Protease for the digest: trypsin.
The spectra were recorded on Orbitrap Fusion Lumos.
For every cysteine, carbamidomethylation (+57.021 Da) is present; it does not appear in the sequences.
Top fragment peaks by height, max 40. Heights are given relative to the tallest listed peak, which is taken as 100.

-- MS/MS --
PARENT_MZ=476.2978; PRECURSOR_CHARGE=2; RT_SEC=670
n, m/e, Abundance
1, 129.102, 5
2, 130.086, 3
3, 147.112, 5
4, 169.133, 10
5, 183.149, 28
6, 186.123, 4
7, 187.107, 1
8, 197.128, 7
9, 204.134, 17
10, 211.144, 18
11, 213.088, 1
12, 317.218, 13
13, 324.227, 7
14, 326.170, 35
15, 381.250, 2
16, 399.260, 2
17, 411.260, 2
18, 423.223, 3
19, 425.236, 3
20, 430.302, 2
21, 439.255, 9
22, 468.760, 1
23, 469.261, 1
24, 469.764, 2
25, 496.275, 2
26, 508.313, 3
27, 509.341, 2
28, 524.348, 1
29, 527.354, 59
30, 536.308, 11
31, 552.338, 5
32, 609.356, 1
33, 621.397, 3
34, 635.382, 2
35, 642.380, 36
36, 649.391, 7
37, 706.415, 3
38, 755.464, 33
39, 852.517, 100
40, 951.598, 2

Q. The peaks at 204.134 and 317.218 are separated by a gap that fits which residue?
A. Spacing 113.084 -> leucine or isoleucine (L/I), residue mass 113.084.

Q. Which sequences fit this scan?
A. VPLDPLIGK [99%]

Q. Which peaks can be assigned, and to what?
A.
129.10	y1-H2O
130.09	y1-NH3
147.11	y1
169.13	a2
183.15	internal-PL-CO
186.12	y2-H2O
187.11	y2-NH3
197.13	b2
204.13	y2
211.14	internal-PL
213.09	internal-DP
317.22	y3
324.23	internal-PLI
326.17	internal-PLD
381.25	internal-PLIG
423.22	internal-PLDP
425.24	b4
430.30	y4
439.26	internal-LDPL
527.35	y5
536.31	internal-PLDPL
642.38	y6
649.39	internal-PLDPLI
755.46	y7
852.52	y8

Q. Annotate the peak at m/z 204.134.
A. At m/z 204.134: y2, corresponding to the last 2 residues (GK), charge 1+.